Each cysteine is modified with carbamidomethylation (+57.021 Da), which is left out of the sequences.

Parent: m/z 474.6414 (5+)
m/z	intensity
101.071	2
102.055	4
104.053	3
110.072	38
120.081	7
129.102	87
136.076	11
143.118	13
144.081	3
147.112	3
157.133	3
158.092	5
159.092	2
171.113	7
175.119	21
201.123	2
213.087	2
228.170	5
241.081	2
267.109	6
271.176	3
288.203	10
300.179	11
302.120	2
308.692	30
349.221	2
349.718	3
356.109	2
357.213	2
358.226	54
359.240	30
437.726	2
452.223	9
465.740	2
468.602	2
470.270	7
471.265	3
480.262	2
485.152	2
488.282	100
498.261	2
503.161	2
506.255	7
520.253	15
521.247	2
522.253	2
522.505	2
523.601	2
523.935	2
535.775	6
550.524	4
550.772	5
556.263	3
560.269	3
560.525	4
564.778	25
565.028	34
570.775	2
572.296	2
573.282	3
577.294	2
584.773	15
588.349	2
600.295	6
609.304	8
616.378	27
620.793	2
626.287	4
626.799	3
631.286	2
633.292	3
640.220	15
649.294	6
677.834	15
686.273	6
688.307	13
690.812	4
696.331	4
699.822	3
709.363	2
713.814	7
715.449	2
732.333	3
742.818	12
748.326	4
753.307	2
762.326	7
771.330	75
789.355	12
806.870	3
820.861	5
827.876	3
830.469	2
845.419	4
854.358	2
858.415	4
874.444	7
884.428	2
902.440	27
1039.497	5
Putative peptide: LGLMRDDTLHET(+27.99)EDVKEAIR [0.85]
PTMs: formylation on T12
Calculated mass: 2368.1693 Da
Precursor error: +0.6 ppm
Intensity explained: 49%
Backbone bonds with an ion: 13 of 19
Measured neutral mass: 2368.171 Da
Peak assignments:
m/z 175.119: y1
m/z 288.203: y2
m/z 359.240: y3
m/z 488.282: y4
m/z 616.378: y5
m/z 308.692: y5^2
m/z 715.449: y6
m/z 358.226: y6^2
m/z 830.469: y7
m/z 480.262: y8^2
m/z 609.304: y10^2
m/z 677.834: y11^2
m/z 452.223: y11^3
m/z 523.601: y13^3
m/z 171.113: b2
m/z 902.440: b8
m/z 827.876: b14^2
m/z 158.092: y1-17
m/z 271.176: y2-17
m/z 470.270: y4-18
m/z 300.179: y5-17^2
m/z 349.221: y6-18^2
m/z 535.775: y9-18^2
m/z 884.428: b8-18
m/z 143.118: a2
m/z 874.444: a8
m/z 228.170: int(VK)
m/z 267.109: int(HE)
m/z 357.213: int(VKE)
m/z 503.161: int(ET(+27.99)ED)
m/z 102.055: E immonium
m/z 104.053: M immonium
m/z 110.072: H immonium
m/z 523.935: y13^3 isotope

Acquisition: Sample from Mus musculus. Sample details: genotype: wild type; material: heart; extract: integral membrane fraction (carbonate-extracted); time: adult. Cleavage enzyme: trypsin.